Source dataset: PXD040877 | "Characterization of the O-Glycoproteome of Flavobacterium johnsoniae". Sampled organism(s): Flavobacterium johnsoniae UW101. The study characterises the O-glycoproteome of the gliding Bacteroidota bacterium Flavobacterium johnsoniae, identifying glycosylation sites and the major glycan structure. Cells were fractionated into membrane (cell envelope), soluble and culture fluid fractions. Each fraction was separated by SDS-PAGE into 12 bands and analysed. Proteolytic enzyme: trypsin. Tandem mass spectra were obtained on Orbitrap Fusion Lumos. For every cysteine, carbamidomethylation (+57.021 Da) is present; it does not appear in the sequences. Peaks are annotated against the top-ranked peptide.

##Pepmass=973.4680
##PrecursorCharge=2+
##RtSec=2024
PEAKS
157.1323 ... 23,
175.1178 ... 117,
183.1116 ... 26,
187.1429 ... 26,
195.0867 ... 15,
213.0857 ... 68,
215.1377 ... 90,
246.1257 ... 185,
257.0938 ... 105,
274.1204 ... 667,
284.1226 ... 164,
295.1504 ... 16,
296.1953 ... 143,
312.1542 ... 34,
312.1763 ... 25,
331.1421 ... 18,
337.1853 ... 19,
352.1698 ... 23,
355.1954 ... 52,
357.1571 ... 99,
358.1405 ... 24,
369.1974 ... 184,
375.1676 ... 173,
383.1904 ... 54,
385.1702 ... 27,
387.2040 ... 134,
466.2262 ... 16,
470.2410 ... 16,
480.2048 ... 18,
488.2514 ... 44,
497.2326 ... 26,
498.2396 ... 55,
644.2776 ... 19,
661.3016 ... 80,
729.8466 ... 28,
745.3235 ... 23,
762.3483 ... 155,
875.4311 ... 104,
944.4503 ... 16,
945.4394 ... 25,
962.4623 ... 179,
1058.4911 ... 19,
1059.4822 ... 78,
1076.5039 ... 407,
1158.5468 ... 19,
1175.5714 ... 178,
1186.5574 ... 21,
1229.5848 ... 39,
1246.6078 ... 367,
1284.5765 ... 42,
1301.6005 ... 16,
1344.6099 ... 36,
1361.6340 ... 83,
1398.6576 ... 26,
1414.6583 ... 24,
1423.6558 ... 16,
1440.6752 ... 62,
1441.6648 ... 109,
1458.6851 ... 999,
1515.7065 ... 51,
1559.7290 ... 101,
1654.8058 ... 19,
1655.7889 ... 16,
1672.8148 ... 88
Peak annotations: y1 (175.1178) | int(LT-CO) (187.1429) | int(GH) (195.0867) | int(PD) (213.0857) | int(LT) (215.1377) | a2 (246.1257) | b2 (274.1204) | int(PDA) (284.1226) | y2-NH3 (295.1504) | y2 (312.1763) | y3-NH3 (352.1698) | int(CLT-H2O) (357.1571) | y3 (369.1974) | int(CLT) (375.1676) | int(PDAV) (383.1904) | int(TPDA) (385.1702) | b3 (387.2040) | b4-H2O (470.2410) | b4 (488.2514) | int(PDAVN) (497.2326) | y4 (498.2396) | y5-NH3 (644.2776) | y5 (661.3016) | y13^2+ (729.8466) | y6-NH3 (745.3235) | y6 (762.3483) | y7 (875.4311) | y8-H2O (944.4503) | y8-NH3 (945.4394) | y8 (962.4623) | y9-H2O (1058.4911) | y9-NH3 (1059.4822) | y9 (1076.5039) | y10-NH3 (1158.5468) | y10 (1175.5714) | y11-NH3 (1229.5848) | y11 (1246.6078) | y12-NH3 (1344.6099) | y12 (1361.6340) | y13-H2O (1440.6752) | y13-NH3 (1441.6648) | y13 (1458.6851) | y14 (1559.7290) | y15-H2O (1654.8058) | y15-NH3 (1655.7889) | y15 (1672.8148)
Top candidate: ICLTPDAVNSLTYEGHR, very high
Precursor mass error: -7.7 ppm
Share of listed intensity explained: 89%
Source protein: alanine dehydrogenase (Fjoh_2909, A5FFU7)
Residues: 44-60
Protein's organism: Flavobacterium johnsoniae